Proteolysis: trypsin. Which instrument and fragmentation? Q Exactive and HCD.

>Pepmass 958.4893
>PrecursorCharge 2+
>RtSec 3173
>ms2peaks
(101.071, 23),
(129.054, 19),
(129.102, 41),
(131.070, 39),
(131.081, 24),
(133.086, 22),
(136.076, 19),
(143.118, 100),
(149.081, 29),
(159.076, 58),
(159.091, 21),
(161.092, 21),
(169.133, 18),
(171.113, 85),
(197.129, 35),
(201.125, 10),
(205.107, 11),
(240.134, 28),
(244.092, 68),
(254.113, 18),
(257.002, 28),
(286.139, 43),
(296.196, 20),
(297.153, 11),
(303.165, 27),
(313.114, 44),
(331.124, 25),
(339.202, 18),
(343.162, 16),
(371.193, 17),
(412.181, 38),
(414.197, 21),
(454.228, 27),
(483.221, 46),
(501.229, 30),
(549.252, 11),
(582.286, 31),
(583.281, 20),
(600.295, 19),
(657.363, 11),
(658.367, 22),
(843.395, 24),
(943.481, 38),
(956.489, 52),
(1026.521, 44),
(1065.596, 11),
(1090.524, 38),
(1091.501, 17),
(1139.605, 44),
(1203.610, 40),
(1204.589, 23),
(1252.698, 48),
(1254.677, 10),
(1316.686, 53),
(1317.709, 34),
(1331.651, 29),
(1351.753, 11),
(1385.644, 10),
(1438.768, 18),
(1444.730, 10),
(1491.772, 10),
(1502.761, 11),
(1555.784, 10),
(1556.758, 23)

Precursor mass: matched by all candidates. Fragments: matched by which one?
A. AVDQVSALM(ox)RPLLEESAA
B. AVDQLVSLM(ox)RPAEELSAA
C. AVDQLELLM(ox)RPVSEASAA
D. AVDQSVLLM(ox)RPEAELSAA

AVDQSVLLM(ox)RPEAELSAA, candidate D. Compare the matched b and y ions: 7 for A, 9 for B, 5 for C and 11 for D.

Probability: 0.95
Competing matches: AVDQSVLLMRP(ox)EAELSAA (0.05)
Explained peaks (top candidate): 101.071 [Imm-Q] | 143.118 [a2] | 161.092 [y2] | 171.113 [b2] | 286.139 [b3] | 313.114 [internal DQS-H2O] | 331.124 [internal DQS] | 343.162 [internal VDQ] | 414.197 [b4] | 483.221 [b5-H2O] | 501.229 [b5] | 582.286 [b6-H2O] | 600.295 [b6] | 943.481 [y9] | 1026.521 [y10-CH4SO] | 1090.524 [y10] | 1139.605 [y11-CH4SO] | 1203.610 [y11] | 1316.686 [y12] | 1351.753 [y13-CH4SO] | 1491.772 [b14-CH4SO] | 1555.784 [b14]